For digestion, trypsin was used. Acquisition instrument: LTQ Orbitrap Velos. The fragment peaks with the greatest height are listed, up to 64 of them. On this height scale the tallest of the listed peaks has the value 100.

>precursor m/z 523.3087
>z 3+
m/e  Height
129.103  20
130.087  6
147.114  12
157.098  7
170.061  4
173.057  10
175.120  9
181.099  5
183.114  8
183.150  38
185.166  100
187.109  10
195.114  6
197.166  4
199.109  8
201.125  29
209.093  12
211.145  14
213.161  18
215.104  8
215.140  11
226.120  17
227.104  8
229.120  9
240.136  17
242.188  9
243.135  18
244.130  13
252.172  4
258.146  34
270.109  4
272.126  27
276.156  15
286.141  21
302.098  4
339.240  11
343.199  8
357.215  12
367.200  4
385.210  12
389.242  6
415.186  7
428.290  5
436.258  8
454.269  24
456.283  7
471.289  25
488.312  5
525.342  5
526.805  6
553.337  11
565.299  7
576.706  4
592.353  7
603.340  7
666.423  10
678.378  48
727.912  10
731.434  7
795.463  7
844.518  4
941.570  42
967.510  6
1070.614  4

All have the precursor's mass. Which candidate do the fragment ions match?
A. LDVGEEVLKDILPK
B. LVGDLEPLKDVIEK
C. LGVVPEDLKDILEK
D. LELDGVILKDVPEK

The answer is B. Count the b and y ions that match: 5 for A, 15 for B, 4 for C and 7 for D.

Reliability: secure
Fragment annotation: 147.114 [y1+] | 276.156 [y2+] | 389.242 [y3+] | 488.312 [y4+] | 603.340 [y5+] | 731.434 [y6+] | 844.518 [y7+] | 941.570 [y8+] | 471.289 [y8++] | 1070.614 [y9+] | 592.353 [y10++] | 678.378 [y12++] | 727.912 [y13++] | 213.161 [b2+] | 385.210 [b4+] | 129.103 [y1-H2O+] | 130.087 [y1-NH3+] | 258.146 [y2-H2O+] | 357.215 [y6-H2O++] | 526.805 [y9-H2O++] | 252.172 [b3-H2O+] | 367.200 [b4-H2O+] | 185.166 [a2+] | 242.188 [a3+] | 157.098 [internal-VG] | 173.057 [internal-GD] | 183.150 [internal-PL-CO] | 187.109 [internal-DV-CO] | 199.109 [internal-EP-CO] | 201.125 [internal-DL-CO] | 209.093 [internal-EP-H2O] | 211.145 [internal-PL] | 215.104 [internal-DV] | 215.140 [internal-LE-CO] | 227.104 [internal-EP] | 229.120 [internal-DL] | 243.135 [internal-LE] | 244.130 [internal-KD] | 272.126 [internal-VGD] | 286.141 [internal-GDL] | 339.240 [internal-PLK] | 343.199 [internal-KDV] | 415.186 [internal-GDLE] | 454.269 [internal-PLKD] | 456.283 [internal-LKDV] | 553.337 [internal-PLKDV] | 666.423 [internal-PLKDVI]